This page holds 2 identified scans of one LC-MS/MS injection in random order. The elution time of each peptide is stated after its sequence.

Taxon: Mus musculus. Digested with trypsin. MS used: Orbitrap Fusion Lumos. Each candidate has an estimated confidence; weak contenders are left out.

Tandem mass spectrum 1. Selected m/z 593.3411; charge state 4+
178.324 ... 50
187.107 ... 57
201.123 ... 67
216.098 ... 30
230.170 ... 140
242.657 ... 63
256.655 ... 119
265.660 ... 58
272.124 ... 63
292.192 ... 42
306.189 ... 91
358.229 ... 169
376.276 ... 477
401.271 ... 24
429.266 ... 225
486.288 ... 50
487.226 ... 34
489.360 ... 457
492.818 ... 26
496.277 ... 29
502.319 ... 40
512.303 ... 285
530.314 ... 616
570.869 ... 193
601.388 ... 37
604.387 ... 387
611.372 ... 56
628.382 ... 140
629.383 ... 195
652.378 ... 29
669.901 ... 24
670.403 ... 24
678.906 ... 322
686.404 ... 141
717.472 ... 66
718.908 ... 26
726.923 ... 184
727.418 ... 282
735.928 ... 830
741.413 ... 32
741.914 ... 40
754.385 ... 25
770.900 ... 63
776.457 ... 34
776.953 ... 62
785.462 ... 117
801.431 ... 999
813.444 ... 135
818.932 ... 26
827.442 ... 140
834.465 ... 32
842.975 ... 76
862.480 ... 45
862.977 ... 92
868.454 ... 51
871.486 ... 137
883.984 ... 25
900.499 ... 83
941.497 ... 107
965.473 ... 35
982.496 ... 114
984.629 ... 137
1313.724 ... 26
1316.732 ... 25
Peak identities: 201.12 int(TV), 216.10 int(NT), 230.17 tag ion, 272.12 int(VGD), 358.23 b1, 376.28 y1, 401.27 a2, 429.27 b2, 487.23 int(NTDR), 489.36 y2, 492.82 y7++, 496.28 int(PGLLD), 502.32 a3, 512.30 b3-H2O, 530.31 b3, 570.87 y8++, 601.39 a4, 604.39 y3, 611.37 b4-H2O, 628.38 y9++, 629.38 b4, 669.90 y10-H2O++, 670.40 y10-H2O++ isotope, 678.91 y10++, 686.40 b5, 717.47 y4, 726.92 y11-H2O++, 727.42 y11-NH3++, 735.93 y11++, 770.90 b13++, 776.46 y12-H2O++, 776.95 y12-NH3++, 785.46 y12++, 801.43 b6, 818.93 b14-NH3++, 827.44 b14++, 834.47 y13-NH3++, 842.98 y13++, 862.48 y14-H2O++, 862.98 y14-NH3++, 871.49 y14++, 883.98 b15++, 900.50 b7, 941.50 b16++, 984.63 y7
Match: (+229.16)-QATVGDVNTDRPGLLDLK(+229.16)
How sure: 0.99
Lower-ranked matches: none
Recorded at 58.5 min

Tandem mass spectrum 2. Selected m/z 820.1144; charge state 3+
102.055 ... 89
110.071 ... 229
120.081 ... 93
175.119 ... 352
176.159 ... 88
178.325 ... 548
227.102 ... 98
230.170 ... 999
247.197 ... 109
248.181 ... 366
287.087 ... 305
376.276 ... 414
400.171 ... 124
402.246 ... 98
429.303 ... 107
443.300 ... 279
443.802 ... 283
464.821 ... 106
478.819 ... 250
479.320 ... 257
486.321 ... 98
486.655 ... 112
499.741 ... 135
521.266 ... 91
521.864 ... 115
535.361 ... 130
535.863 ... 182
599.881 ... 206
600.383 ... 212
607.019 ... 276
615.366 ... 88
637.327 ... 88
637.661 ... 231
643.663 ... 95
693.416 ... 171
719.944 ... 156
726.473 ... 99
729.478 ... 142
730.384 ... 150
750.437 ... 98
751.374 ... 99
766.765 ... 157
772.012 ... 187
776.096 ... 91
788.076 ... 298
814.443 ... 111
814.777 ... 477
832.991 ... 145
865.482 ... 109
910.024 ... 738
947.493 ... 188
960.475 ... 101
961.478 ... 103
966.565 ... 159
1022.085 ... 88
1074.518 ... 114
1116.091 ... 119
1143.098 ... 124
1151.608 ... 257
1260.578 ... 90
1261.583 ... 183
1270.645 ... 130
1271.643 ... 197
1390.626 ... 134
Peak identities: 102.06 immonium E, 175.12 y1, 230.17 tag ion, 402.25 y3, 443.30 b4++, 443.80 b4++ isotope, 478.82 b5++, 479.32 b5++ isotope, 535.36 b6++, 599.88 b7++, 600.38 b7++ isotope, 730.38 y6, 814.44 parent-NH3+++, 960.48 y8, 961.48 y8 isotope, 1074.52 y9, 1260.58 y11
Match: (+229.16)-GK(+229.16)LQALEGENTEAQELNR
How sure: 0.99
Lower-ranked matches: none
Recorded at 49.1 min